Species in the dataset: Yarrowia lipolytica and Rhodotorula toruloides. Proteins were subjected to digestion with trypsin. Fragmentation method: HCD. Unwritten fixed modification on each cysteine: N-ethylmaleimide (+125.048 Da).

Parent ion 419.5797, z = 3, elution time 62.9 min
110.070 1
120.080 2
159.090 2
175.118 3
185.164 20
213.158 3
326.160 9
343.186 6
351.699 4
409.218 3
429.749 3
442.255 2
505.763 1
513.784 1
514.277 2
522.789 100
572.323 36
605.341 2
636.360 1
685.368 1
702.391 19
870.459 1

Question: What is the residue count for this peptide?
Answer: A total of 10 residues.

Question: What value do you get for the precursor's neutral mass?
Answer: Neutral mass = 3 × (m/z − 1.00728) = 1255.717 Da.

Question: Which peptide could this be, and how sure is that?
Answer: LVWRPPVFSR
Certainty: 0.99

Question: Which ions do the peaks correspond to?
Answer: immonium F (120.080) | immonium W (159.090) | y1 (175.118) | a2 (185.164) | b2 (213.158) | y6-NH3++ (343.186) | y6++ (351.699) | y3 (409.218) | y7++ (429.749) | int VWR (442.255) | y8-H2O++ (513.784) | y8-NH3++ (514.277) | y8++ (522.789) | y9++ (572.323) | y5 (605.341) | y6-NH3 (685.368) | y6 (702.391)

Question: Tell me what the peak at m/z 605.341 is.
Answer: m/z 605.341 is labelled y5, which refers to the last 5 residues (PVFSR), charge 1+.